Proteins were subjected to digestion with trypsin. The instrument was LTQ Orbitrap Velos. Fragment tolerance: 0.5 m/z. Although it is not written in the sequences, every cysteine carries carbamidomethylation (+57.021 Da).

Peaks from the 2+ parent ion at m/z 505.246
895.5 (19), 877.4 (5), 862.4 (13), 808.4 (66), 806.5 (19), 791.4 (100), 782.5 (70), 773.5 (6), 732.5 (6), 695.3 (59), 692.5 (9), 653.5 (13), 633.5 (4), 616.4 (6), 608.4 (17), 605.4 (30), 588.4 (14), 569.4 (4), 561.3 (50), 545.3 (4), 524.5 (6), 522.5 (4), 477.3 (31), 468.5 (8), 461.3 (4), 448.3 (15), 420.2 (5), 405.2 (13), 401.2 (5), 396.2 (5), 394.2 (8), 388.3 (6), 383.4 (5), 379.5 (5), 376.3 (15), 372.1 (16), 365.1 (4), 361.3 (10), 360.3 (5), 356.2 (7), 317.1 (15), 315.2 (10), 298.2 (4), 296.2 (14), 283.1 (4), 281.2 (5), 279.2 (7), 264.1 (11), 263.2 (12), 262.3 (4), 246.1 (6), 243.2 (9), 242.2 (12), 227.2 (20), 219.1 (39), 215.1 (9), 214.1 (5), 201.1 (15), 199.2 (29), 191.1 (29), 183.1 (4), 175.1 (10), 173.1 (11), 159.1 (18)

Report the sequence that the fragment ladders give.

Taking the precursor at m/z 505.246 with its charge of 2+, we get a neutral mass of 1008.477 Da.

The y ladder begins at 19.018 (water plus a proton) and is read from the C-terminus:
y2 262.3: +243.3 = a gap, perhaps D + K/Q, or E + N, or G + W, or R + S
y? 376.3: +114.0 = a gap consistent with N, or G + G
y? 477.3: +101.0 = T
y? 605.4: +128.1 = K/Q
y? 791.4: +186.0 = W
y? 862.4: +71.0 = A
The gap from the last y ion to the whole peptide (MH+) is 147.1, which corresponds to F

b series | from N-terminus | start H+ (1.007):
b2 219.1: +218.1 = a gap, perhaps A + F, or A + M(+15.99), or M + S
b3 405.2: +186.1 = W

Result: FAW(K/Q)T[114.0 Da][243.3 Da], incomplete where a mass is shown.

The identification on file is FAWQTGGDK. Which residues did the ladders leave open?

GG weighs 114.043, for the gap of 114.0.
DK weighs 243.122, for the gap of 243.3.
Its calculated mass is 1008.466 Da, and the precursor gives 1008.477.

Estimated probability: 99%
Peak assignments:
791.4 y7
219.1 b2
477.3 y5
605.4 y6
191.1 a2
159.1 immonium W
376.3 y4
201.1 b2-H2O
862.4 y8
405.2 b3
616.4 b5-H2O
396.2 y7++
262.3 y2